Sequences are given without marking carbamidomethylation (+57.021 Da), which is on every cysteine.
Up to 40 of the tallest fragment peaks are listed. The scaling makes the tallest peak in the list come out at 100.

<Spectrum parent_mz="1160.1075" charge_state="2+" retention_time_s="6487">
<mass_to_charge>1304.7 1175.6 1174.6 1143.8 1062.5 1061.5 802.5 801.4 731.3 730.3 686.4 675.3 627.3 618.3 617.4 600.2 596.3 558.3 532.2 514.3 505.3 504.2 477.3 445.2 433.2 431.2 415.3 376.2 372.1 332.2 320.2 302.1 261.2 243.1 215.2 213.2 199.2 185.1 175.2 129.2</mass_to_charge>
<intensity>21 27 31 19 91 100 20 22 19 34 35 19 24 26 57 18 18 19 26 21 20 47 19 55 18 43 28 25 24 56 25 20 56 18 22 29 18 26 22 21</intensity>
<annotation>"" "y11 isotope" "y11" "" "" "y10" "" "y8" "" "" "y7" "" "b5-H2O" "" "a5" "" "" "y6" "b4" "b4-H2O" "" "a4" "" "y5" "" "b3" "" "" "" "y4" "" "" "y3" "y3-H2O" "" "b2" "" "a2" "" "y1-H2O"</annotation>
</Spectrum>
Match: VLW(+31.99)TLEELELPYDQILAGGK (90%)
PTMs: dioxidation on W3
Formula: C107H167N23O34
Calculated monoisotopic mass: 2318.2046 Da
Mass error: -1.8 ppm
Explained intensity: 58%
Cleavages seen: 11 of 19
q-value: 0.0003
Measured neutral mass: 2318.200 Da
Order not fixed by the main ion series: V1-L2, L5-E9, P11-Y12, G18-K20

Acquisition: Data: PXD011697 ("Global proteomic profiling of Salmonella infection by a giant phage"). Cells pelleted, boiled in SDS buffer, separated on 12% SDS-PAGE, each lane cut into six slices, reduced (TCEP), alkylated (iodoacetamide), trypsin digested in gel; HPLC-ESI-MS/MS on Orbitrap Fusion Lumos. The sample: organism: Salmonella enterica serovar Typhimurium; material: cells; medium: M9CA medium with glucose. The enzyme used for digestion was trypsin. The mass spectrometer used for acquisition was Orbitrap Fusion Lumos. Fragment m/z values are accurate only to about 0.5.